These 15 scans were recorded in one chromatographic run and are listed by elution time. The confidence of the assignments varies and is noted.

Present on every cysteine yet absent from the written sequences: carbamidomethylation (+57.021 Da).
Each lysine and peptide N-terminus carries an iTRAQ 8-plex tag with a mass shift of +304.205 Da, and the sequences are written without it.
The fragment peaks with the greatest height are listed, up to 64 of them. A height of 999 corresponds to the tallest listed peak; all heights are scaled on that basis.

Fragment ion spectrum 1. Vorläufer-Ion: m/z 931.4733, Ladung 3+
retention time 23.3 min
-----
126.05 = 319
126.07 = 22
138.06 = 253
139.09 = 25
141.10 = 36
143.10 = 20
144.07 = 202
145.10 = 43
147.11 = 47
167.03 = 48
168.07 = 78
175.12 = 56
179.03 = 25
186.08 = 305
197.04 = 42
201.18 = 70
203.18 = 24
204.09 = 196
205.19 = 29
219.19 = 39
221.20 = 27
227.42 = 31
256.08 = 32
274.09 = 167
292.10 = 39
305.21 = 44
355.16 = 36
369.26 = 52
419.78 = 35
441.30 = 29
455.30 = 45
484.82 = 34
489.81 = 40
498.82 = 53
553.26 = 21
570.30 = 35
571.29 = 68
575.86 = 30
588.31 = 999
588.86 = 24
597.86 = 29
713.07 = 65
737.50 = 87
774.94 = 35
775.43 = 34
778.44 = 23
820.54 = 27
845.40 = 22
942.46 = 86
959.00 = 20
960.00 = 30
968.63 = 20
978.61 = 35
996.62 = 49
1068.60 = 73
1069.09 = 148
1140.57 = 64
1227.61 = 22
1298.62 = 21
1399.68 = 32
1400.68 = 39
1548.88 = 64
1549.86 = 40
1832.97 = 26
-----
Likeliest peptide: KTASPTPAADPSQTR plus O-linked sugar of composition HexNAc1Hex1NeuAc1 (+656.228 Da), site not determined, 90%
Peak annotations: ox HexNAc fragment (138.06) | ox HexNAc fragment (144.07) | ox HexNAc-2H2O (168.07) | y1 (175.12) | ox HexNAc-H2O (186.08) | ox HexNAc (204.09) | ox NeuAc-H2O (274.09) | ox NeuAc (292.10) | internal PAAD (355.16) | b1^2 (369.26) | b2^2 (419.78) | b3^2 (455.30) | b4-18^2 (489.81) | b4^2 (498.82) | internal PTPAAD (553.26) | y5-18 (570.30) | y5-17 (571.29) | y5 (588.31) | b6-18^2 (588.86) | b6^2 (597.86) | b1 (737.50) | b10^2 (774.94) | b2-18 (820.54) | y8 (845.40) | y9 (942.46) | a4 (968.63) | b4-18 (978.61) | b4 (996.62) | Y0^2 (1068.60) | Y0^2+i (1069.09) | y11 (1140.57) | y12 (1227.61) | y13 (1298.62) | y14 (1399.68) | y14+i (1400.68) | b10 (1548.88)

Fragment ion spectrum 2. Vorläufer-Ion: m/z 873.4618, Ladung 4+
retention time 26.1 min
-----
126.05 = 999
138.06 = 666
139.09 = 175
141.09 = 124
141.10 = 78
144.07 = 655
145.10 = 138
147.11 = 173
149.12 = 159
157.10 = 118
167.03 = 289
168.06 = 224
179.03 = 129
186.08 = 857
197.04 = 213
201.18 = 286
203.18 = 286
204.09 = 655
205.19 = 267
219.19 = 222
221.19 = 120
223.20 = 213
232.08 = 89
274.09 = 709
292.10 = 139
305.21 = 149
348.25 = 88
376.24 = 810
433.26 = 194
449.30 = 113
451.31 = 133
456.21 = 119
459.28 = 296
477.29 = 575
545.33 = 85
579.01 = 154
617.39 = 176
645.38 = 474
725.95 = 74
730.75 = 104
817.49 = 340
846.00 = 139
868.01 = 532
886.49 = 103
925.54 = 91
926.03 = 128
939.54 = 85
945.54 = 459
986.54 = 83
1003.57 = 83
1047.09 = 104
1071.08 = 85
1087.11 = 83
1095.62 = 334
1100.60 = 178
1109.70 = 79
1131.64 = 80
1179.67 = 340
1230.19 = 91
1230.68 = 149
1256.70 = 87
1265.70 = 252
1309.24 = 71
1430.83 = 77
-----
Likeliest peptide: ATPAPSGVDTPSPSRPEKK with O-linked sugar of composition HexNAc1Hex1NeuAc1 (+656.228 Da); the site is not settled, 90%
Peak annotations: ox HexNAc fragment (138.06) | ox HexNAc fragment (144.07) | internal GV (157.10) | ox HexNAc-2H2O (168.06) | ox HexNAc-H2O (186.08) | ox HexNAc (204.09) | ox NeuAc-H2O (274.09) | ox NeuAc (292.10) | a1 (348.25) | b1 (376.24) | a2 (449.30) | y1 (451.31) | internal PSGVD (456.21) | b2-18 (459.28) | b2 (477.29) | y9^3 (545.33) | y10^3 (579.01) | a4 (617.39) | b4 (645.38) | y15^3 (730.75) | y9^2 (817.49) | y10^2 (868.01) | b7 (886.49) | y11^2 (925.54) | Y0^3 (945.54) | y13^2 (1003.57) | y14^2 (1047.09) | y15-17^2 (1087.11) | y15^2 (1095.62) | b9 (1100.60) | y4 (1109.70) | y17^2 (1179.67) | y18^2 (1230.19) | y18^2+i (1230.68)

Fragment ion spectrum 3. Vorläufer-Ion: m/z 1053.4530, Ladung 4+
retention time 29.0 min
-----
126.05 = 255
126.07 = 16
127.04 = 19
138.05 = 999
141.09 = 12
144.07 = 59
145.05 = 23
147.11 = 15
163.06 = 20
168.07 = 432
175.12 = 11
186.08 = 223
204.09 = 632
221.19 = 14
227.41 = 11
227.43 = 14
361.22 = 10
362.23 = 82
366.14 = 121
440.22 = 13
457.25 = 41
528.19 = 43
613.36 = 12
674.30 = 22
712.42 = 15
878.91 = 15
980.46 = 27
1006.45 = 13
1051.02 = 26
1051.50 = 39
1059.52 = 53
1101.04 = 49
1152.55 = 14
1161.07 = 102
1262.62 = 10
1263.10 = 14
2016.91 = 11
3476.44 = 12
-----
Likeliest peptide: GPPGVNGTQGFQGCPGQR, glycosylated (about 2093 Da of glycan, composition uncertain), 90%
Peak annotations: ox HexNAc fragment (138.05) | ox HexNAc fragment (144.07) | ox HexNAc-2H2O (168.07) | y1 (175.12) | ox HexNAc-H2O (186.08) | ox HexNAc (204.09) | b1 (362.23) | ox HexHexNAc (366.14) | y4-17 (440.22) | y4 (457.25) | ox Hex2HexNAc (528.19) | b4 (613.36) | y6 (674.30) | b5 (712.42) | y17^2 (878.91) | y9 (1006.45) | Y0^2 (1059.52) | Y1^2 (1161.07) | Y2^2 (1262.62)

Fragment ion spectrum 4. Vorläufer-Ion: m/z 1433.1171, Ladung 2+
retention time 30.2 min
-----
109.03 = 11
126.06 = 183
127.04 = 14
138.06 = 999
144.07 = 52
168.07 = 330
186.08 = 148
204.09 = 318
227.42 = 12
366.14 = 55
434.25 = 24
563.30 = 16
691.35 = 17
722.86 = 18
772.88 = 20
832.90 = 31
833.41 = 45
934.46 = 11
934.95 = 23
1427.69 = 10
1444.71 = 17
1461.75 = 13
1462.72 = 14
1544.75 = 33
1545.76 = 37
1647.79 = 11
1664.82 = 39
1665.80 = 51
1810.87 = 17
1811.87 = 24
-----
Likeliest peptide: EEQFN[Glycan:HexNAc3Hex4Fuc1]STFR, 90%
Peak annotations: ox HexNAc fragment (138.06) | ox HexNAc fragment (144.07) | ox HexNAc-2H2O (168.07) | ox HexNAc-H2O (186.08) | ox HexNAc (204.09) | ox HexHexNAc (366.14) | b1 (434.25) | b2 (563.30) | b3 (691.35) | Y1^2 (832.90) | Y1^2+i (833.41) | b5-18 (934.46) | Y0 (1461.75) | Y1 (1664.82) | Y1+Fuc (1810.87) | Y1+Fuc+i (1811.87)

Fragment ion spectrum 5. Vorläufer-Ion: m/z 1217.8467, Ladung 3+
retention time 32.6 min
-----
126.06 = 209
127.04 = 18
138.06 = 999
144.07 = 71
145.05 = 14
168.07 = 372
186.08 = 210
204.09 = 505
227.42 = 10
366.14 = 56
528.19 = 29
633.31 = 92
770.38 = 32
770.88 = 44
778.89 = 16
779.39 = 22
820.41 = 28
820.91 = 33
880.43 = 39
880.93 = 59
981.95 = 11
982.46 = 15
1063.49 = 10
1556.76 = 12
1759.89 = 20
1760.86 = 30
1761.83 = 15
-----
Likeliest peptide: none found

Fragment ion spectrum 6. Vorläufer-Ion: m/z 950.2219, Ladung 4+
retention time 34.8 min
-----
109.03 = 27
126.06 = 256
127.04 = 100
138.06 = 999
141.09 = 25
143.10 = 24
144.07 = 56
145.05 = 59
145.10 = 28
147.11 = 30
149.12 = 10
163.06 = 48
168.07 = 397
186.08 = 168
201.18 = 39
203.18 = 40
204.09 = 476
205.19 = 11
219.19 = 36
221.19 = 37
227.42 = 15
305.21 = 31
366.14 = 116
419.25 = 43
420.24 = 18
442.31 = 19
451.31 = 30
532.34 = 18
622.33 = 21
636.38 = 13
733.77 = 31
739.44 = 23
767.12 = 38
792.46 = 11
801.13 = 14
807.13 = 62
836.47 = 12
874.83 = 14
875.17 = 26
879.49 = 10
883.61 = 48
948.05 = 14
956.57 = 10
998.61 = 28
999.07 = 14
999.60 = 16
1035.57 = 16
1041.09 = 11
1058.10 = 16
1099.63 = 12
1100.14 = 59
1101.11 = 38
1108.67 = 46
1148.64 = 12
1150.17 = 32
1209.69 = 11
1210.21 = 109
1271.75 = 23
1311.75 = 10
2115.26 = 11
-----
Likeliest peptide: N[Glycan:HexNAc3Hex6]ITAQICIDKK, 90%
Peak annotations: ox HexNAc fragment (138.06) | ox HexNAc fragment (144.07) | ox HexNAc-2H2O (168.07) | ox HexNAc-H2O (186.08) | ox HexNAc (204.09) | intact tag (305.21) | ox HexHexNAc (366.14) | b1 (419.25) | y2^2 (442.31) | y1 (451.31) | b2 (532.34) | y5^2 (636.38) | Y0^3 (739.44) | y8^2 (792.46) | Y1^3 (807.13) | Y2^3 (874.83) | y2 (883.61) | Y0^2 (1108.67) | Y1^2 (1210.21) | y5 (1271.75) | Y2^2 (1311.75)

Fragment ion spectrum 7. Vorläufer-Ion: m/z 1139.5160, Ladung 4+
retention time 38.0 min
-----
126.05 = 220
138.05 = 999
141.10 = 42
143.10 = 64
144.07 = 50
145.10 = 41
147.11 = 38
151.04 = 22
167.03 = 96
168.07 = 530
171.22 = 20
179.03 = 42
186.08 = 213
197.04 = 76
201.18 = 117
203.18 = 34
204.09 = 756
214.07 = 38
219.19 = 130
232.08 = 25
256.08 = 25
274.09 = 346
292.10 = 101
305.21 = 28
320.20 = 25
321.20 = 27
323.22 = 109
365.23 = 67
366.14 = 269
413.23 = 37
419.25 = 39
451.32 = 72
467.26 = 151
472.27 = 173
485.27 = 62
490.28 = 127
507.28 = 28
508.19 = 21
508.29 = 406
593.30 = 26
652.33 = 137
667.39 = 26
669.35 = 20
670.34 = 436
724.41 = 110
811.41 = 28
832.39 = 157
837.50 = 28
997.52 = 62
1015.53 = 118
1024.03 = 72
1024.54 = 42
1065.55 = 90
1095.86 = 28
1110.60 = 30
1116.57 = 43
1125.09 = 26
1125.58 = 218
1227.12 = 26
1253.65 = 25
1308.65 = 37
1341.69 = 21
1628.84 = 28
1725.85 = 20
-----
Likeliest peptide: NSSLCALCIGSEK, glycosylated (about 2508 Da of glycan, composition uncertain), 90%
Peak annotations: ox HexNAc fragment (138.05) | ox HexNAc fragment (144.07) | ox HexNAc-2H2O (168.07) | ox HexNAc-H2O (186.08) | ox HexNAc (204.09) | intact tag (305.21) | ox HexHexNAc (366.14) | b1 (419.25) | y1 (451.32) | y3 (667.39) | y4 (724.41) | y5 (837.50) | y6 (997.52) | Y0^2 (1024.03) | y7 (1110.60) | Y1^2 (1125.58) | Y2^2 (1227.12) | y9 (1341.69) | y12 (1628.84)

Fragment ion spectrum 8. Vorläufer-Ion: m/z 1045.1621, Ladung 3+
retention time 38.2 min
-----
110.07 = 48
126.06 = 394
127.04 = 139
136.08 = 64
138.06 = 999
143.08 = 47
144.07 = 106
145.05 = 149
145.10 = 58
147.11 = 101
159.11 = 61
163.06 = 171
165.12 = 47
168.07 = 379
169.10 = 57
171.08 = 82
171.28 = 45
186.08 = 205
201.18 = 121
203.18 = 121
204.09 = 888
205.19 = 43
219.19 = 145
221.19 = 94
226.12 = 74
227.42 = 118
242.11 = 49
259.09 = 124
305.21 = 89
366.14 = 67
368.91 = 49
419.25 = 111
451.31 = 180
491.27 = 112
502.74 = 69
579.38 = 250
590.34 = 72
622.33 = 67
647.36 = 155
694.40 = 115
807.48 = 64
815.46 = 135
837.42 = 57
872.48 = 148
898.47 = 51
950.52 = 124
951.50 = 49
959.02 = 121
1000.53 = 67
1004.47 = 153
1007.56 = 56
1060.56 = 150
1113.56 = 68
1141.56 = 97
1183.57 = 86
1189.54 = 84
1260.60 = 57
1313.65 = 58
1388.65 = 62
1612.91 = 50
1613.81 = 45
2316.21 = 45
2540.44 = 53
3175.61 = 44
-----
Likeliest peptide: N[Glycan:HexNAc2Hex5]ASGIYAEIDGAK, 90%
Peak annotations: immonium Y (136.08) | ox HexNAc fragment (138.06) | ox HexNAc fragment (144.07) | ox HexNAc-2H2O (168.07) | ox HexNAc-H2O (186.08) | ox HexNAc (204.09) | intact tag (305.21) | ox HexHexNAc (366.14) | b1 (419.25) | y1 (451.31) | y3 (579.38) | y4 (694.40) | y5 (807.48) | Y0^2 (959.02) | y7 (1007.56) | Y1^2 (1060.56)

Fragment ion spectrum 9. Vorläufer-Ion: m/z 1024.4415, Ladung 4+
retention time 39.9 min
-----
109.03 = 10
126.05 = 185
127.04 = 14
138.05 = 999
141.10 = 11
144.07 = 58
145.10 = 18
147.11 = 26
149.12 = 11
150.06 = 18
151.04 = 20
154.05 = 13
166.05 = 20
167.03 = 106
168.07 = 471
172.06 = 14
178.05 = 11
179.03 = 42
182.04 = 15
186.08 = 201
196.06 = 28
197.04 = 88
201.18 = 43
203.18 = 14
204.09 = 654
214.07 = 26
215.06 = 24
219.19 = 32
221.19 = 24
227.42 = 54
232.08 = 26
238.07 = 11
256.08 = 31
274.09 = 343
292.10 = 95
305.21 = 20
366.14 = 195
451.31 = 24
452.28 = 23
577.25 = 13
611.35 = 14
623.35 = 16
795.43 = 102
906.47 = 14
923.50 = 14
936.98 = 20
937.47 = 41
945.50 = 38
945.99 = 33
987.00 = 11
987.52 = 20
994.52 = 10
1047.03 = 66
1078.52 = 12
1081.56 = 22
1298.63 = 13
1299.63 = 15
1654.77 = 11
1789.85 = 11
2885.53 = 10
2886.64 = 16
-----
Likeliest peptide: unassigned

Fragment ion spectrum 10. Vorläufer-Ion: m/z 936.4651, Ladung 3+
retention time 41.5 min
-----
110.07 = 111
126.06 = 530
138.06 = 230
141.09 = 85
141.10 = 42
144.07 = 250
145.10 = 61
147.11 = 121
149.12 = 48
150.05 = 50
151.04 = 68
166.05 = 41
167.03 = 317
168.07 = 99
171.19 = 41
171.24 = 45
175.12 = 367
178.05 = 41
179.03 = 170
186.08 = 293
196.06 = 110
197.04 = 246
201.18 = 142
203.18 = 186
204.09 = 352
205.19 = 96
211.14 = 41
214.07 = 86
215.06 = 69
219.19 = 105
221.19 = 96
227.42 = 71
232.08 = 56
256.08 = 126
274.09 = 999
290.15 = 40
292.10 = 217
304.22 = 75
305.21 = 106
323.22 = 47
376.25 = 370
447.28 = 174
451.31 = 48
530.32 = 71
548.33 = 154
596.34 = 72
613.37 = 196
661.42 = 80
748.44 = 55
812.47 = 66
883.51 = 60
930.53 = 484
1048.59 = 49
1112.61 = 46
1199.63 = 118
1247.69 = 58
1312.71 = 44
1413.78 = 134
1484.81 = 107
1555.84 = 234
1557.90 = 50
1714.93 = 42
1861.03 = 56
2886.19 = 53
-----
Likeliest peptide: AATLSTQAAQPLLDR with O-linked sugar of composition HexNAc1Hex1NeuAc2 (+947.323 Da) (unlocalised), 90%
Peak annotations: ox HexNAc fragment (138.06) | ox HexNAc fragment (144.07) | ox HexNAc-2H2O (168.07) | y1 (175.12) | ox HexNAc-H2O (186.08) | ox HexNAc (204.09) | internal PL (211.14) | ox NeuAc-H2O (274.09) | y2 (290.15) | ox NeuAc (292.10) | b1 (376.25) | b2 (447.28) | b3-18 (530.32) | b3 (548.33) | y5-17 (596.34) | y5 (613.37) | b4 (661.42) | b5 (748.44) | y7 (812.47) | y8 (883.51) | Y0^2 (930.53) | b8 (1048.59) | y10 (1112.61) | y11 (1199.63) | b10 (1247.69) | y12 (1312.71) | y13 (1413.78) | y14 (1484.81)

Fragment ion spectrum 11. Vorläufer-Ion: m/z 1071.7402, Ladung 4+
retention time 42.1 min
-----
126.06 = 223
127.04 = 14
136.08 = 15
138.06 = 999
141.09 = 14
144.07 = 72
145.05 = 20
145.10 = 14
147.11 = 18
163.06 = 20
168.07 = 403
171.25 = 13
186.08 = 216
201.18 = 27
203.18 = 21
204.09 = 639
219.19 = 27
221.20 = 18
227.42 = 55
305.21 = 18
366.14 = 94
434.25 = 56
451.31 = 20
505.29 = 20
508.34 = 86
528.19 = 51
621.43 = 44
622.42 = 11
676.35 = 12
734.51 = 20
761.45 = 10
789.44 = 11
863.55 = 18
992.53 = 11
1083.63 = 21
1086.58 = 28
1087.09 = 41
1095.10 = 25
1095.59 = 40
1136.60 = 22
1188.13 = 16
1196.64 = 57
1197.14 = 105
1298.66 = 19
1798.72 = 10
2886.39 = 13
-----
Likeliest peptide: EAGNITTDGYEILGK with an N-glycan of about 2093 Da, composition not settled, taking the precursor as the M+2 isotope peak, 90%
Peak annotations: immonium Y (136.08) | ox HexNAc fragment (138.06) | ox HexNAc fragment (144.07) | ox HexNAc-2H2O (168.07) | ox HexNAc-H2O (186.08) | ox HexNAc (204.09) | intact tag (305.21) | ox HexHexNAc (366.14) | b1 (434.25) | y1 (451.31) | b2 (505.29) | y2 (508.34) | ox Hex2HexNAc (528.19) | y3 (621.43) | b4 (676.35) | y4 (734.51) | a5 (761.45) | b5 (789.44) | y5 (863.55) | y7 (1083.63) | Y0^2 (1095.10) | Y0^2+i (1095.59) | Y1^2 (1196.64) | Y1^2+i (1197.14)

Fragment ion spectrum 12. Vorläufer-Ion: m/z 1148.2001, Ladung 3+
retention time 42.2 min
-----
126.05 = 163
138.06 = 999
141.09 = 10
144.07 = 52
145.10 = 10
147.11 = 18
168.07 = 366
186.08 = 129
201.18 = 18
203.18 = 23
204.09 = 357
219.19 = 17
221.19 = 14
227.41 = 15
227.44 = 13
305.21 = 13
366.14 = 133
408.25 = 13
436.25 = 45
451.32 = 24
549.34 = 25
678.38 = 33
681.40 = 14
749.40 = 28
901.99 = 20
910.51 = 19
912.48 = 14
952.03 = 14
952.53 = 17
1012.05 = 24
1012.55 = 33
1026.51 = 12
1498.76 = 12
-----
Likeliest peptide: MLEAYN[Glycan:HexNAc4Hex5]LTEK, 90%
Peak annotations: ox HexNAc fragment (138.06) | ox HexNAc fragment (144.07) | ox HexNAc-2H2O (168.07) | ox HexNAc-H2O (186.08) | ox HexNAc (204.09) | ox HexHexNAc (366.14) | a1 (408.25) | b1 (436.25) | y1 (451.32) | b2 (549.34) | b3 (678.38) | y3 (681.40) | b4 (749.40) | Y0^2 (910.51) | b5 (912.48) | Y1^2 (1012.05) | Y1^2+i (1012.55) | b6 (1026.51)

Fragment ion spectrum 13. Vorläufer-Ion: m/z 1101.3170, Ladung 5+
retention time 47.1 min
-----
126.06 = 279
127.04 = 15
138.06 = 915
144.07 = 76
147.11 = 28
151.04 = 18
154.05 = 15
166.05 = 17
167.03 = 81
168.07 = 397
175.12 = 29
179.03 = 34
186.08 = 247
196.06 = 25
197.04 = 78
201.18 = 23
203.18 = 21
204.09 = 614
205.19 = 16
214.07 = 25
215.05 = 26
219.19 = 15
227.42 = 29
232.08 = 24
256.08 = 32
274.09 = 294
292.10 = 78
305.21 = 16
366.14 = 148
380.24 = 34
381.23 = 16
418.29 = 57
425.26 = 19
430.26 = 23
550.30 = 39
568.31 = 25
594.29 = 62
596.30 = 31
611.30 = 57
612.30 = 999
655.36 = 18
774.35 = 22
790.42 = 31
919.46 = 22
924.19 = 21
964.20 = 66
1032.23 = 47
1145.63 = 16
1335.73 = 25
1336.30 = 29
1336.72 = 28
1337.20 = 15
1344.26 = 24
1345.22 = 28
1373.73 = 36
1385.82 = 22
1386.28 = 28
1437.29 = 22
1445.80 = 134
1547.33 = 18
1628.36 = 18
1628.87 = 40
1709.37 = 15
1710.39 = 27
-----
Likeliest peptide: IQEDEILLDKN[Glycan:HexNAc7Hex5NeuAc2]ITEHIR via the M+1 peak, 90%
Peak annotations: ox HexNAc fragment (138.06) | ox HexNAc fragment (144.07) | ox HexNAc-2H2O (168.07) | y1 (175.12) | ox HexNAc-H2O (186.08) | ox HexNAc (204.09) | ox NeuAc-H2O (274.09) | ox NeuAc (292.10) | intact tag (305.21) | ox HexHexNAc (366.14) | b1 (418.29) | y3 (425.26) | y5 (655.36) | b4 (790.42) | b5 (919.46) | Y1^3 (964.20) | b7 (1145.63) | Y0^2 (1344.26) | b9 (1373.73) | Y1^2 (1445.80) | Y2^2 (1547.33) | Y3^2 (1628.36) | Y3^2+i (1628.87) | Y4^2 (1709.37)

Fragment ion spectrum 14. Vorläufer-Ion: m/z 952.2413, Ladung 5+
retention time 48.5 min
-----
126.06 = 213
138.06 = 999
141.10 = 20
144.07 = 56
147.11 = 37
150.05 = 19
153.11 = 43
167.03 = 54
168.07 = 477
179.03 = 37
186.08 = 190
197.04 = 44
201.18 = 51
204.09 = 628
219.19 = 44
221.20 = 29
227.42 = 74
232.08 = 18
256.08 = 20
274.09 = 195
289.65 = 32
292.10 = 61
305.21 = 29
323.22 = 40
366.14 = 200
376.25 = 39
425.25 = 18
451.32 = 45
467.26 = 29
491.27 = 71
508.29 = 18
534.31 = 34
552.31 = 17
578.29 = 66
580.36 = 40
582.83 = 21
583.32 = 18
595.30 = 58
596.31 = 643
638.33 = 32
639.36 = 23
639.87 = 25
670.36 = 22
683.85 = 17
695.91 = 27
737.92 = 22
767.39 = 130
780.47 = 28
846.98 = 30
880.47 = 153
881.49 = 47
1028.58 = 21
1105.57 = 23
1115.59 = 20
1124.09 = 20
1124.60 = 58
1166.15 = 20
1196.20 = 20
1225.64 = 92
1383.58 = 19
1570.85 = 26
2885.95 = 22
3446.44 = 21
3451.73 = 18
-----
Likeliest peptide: ADFELPQNFTSLEK plus an N-glycan near 2508 Da; its composition is open, taking the precursor as the M+2 isotope peak, 90%
Peak annotations: ox HexNAc fragment (138.06) | ox HexNAc fragment (144.07) | ox HexNAc-2H2O (168.07) | ox HexNAc-H2O (186.08) | ox HexNAc (204.09) | intact tag (305.21) | ox HexHexNAc (366.14) | b1 (376.25) | y1 (451.32) | b2 (491.27) | y2 (580.36) | Y4^5 (596.31) | b3 (638.33) | b4 (767.39) | y4 (780.47) | b5 (880.47) | y6 (1028.58) | b7 (1105.57) | Y0^2 (1124.09) | y7-18 (1124.60) | Y1^2 (1225.64)

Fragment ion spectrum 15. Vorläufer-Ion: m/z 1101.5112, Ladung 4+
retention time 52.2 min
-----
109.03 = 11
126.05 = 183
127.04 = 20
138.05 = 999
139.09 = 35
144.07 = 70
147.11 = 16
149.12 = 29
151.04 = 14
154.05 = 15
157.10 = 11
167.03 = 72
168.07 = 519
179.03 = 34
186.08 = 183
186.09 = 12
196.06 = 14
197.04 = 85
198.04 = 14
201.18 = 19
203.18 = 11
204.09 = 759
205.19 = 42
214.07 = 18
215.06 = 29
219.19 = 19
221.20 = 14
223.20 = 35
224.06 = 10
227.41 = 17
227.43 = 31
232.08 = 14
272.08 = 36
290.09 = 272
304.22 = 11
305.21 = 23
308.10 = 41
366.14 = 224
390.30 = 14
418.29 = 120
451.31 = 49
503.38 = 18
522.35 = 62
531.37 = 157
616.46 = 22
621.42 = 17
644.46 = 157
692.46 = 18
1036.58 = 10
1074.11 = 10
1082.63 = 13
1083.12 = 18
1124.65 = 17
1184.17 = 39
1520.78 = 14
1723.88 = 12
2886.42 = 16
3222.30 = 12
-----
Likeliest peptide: LLLPSN[Glycan:HexNAc4Hex5NeuGc2]WSQEAVAK via the M+2 peak, 90%
Peak annotations: ox HexNAc fragment (138.05) | ox HexNAc fragment (144.07) | ox HexNAc-2H2O (168.07) | ox HexNAc-H2O (186.08) | ox HexNAc (204.09) | ox NeuGc-H2O (290.09) | intact tag (305.21) | ox NeuGc (308.10) | ox HexHexNAc (366.14) | a1 (390.30) | b1 (418.29) | y1 (451.31) | a2 (503.38) | y2 (522.35) | b2 (531.37) | a3 (616.46) | y3 (621.42) | b3 (644.46) | y4 (692.46) | y7 (1036.58) | Y0^2 (1082.63) | Y1^2 (1184.17) | y11 (1520.78)

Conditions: The sample material stems from Capra hircus. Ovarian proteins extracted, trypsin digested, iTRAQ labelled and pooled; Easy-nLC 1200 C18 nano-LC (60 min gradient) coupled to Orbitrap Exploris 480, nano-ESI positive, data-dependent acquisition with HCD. Cleavage enzyme: trypsin.